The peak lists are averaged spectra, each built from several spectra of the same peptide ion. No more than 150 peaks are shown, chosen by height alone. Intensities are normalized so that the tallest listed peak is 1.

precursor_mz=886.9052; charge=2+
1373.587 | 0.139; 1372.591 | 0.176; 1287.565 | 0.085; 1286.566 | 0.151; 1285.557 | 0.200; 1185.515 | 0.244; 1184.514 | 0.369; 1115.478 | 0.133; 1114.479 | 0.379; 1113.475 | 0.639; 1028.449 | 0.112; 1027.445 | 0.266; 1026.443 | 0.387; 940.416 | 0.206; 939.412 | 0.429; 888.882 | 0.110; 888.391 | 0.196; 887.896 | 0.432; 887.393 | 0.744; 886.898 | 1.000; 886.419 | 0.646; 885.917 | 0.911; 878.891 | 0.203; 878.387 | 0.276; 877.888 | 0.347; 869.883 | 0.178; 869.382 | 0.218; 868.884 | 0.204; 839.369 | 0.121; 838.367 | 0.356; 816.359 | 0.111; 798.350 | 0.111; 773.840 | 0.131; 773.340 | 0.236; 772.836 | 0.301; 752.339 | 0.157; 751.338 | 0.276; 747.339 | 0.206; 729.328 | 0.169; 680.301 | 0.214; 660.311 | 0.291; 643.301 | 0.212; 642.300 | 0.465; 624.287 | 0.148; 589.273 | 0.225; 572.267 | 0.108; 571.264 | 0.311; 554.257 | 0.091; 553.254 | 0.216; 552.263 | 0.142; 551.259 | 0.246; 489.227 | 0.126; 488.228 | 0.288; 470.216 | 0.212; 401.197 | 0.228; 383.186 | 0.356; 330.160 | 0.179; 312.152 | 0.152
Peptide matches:
1) DLTASTASSTSAESTESK	99%
Formula: C69H117N19O35
Theoretical neutral mass: 1771.7959 Da
Intensity explained: 82%
Backbone bonds with an ion: 12 of 17
What each peak is: 551.26 = y5; 680.30 = y6; 751.34 = y7; 838.37 = y8; 939.41 = y9; 470.22 = y9(2+); 1026.44 = y10; 1113.48 = y11; 1184.51 = y12; 1285.56 = y13; 1372.59 = y14; 772.84 = y16(2+); 330.16 = b3; 401.20 = b4; 488.23 = b5; 589.27 = b6; 660.31 = b7; 747.34 = b8; 312.15 = b3-H2O; 383.19 = b4-H2O; 571.26 = b6-H2O; 642.30 = b7-H2O; 729.33 = b8-H2O; 816.36 = b9-H2O; 877.89 = parent-H2O(2+); 886.90 = parent(2+); 489.23 = b5+i; 552.26 = y5+i; 572.27 = b6-H2O+i; 643.30 = b7-H2O+i; 752.34 = y7+i; 773.34 = y16(2+)+i; 773.84 = y16(2+)+2i; 839.37 = y8+i; 878.39 = parent-H2O(2+)+i; 878.89 = parent-H2O(2+)+2i; 887.39 = parent(2+)+i; 887.90 = parent(2+)+2i; 888.39 = parent(2+)+3i; 940.42 = y9+i; 1027.45 = y10+i; 1028.45 = y10+2i; 1114.48 = y11+i; 1115.48 = y11+2i; 1185.52 = y12+i; 1286.57 = y13+i; 1287.57 = y13+2i; 1373.59 = y14+i

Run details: Sample species: Zea mays. Fragmented using CID.